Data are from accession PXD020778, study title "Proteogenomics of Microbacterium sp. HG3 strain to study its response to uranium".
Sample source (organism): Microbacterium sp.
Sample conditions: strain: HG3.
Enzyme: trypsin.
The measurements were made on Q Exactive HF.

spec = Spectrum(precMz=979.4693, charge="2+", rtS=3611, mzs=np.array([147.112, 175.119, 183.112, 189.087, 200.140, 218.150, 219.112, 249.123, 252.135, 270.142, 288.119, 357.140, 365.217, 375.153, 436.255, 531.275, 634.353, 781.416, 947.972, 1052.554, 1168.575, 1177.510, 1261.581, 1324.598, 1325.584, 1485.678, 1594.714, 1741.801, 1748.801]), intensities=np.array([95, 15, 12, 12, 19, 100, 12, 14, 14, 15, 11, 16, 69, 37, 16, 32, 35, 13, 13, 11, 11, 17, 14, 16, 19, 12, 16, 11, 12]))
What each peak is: y1 +K = 147.112, y2 +A = 218.150, y3 +F = 365.217, y4 +A = 436.255, y6 +PT = 634.353, y7 +F = 781.416, y9 +RD = 1052.554, b2 +ST = 189.087, b4 +GE = 375.153, b11 = 1177.510, b12 +F = 1324.598, y2-H2O = 200.140, b4-H2O = 357.140, int(AF) = 219.112, int(PTA-H2O) = 252.135, int(PTA) = 270.142, int(TGE) = 288.119
Candidates, best first:
* STGEVM[+15.9949]GIDRDFPTAFAK 0.50
* STGEVM[+15.9949]GLDRDFPTAFAK 0.50